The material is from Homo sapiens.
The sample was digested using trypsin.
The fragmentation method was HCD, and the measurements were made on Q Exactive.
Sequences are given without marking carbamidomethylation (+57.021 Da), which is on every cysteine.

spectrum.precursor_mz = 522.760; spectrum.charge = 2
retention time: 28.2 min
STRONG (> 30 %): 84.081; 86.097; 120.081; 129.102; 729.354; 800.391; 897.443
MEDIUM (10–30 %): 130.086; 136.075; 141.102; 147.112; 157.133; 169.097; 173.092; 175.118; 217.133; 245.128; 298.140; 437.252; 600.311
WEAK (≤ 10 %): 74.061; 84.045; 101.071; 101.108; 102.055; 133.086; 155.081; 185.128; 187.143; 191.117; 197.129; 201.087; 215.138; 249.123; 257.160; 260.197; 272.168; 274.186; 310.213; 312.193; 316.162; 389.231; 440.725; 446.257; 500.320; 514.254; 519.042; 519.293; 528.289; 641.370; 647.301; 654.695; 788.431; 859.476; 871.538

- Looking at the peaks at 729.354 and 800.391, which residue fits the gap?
  The two peaks differ by 71.037; this matches alanine (A), residue mass 71.037.

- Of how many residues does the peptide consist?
  8 residues long.

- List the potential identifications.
  FPAEYYVR (firm)

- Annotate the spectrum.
  175.12: y1+
274.19: y2+
437.25: y3+
600.31: y4+
729.35: y5+
800.39: y6+
897.44: y7+
245.13: b2+
316.16: b3+
257.16: y2-NH3+
217.13: a2+
141.10: int PA-CO
169.10: int PA
173.09: int AE-CO
201.09: int AE
298.14: int PAE
84.05: immonium E-H2O
102.06: immonium E
120.08: immonium F
136.08: immonium Y

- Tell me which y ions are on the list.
  y1, y2, y3, y4, y5, y6 and y7.